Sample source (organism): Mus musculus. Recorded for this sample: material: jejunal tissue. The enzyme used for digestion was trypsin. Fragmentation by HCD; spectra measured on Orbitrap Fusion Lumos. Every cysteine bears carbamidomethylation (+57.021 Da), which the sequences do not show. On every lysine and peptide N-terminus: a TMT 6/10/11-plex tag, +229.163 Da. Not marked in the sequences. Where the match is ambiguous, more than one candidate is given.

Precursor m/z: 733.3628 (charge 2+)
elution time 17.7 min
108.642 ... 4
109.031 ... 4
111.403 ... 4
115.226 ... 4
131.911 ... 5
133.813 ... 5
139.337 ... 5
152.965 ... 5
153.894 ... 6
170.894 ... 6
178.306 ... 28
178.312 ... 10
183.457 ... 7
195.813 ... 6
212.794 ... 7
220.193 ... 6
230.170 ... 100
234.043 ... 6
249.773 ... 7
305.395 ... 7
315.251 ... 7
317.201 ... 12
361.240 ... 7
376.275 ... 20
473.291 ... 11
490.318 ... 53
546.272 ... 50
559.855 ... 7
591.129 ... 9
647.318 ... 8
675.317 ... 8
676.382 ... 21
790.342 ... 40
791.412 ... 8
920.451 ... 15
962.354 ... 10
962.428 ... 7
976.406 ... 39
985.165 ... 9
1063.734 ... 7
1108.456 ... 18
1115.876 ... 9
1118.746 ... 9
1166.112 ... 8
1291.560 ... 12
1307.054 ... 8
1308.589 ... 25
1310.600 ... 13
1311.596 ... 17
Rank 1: SNDEDADNK (near certain)
Mods: only the fixed ones
Molecular formula: C53[13C]8H98N14[15N]2O25
Precursor error: +0.8 ppm
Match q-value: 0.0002
Protein: Serine--tRNA ligase, cytoplasmic (Sars1, P26638)
Residues: 146-154
Measured neutral mass: 1464.711 Da
Termini: one end was not made by the enzyme
Annotation:
* 230.170 = intact tag
* 317.201 = b1
* 376.275 = y1
* 473.291 = y2-17
* 490.318 = y2
* 546.272 = b3
* 647.318 = a4
* 675.317 = b4
* 676.382 = y4
* 790.342 = b5
* 791.412 = y5
* 920.451 = y6
* 976.406 = b7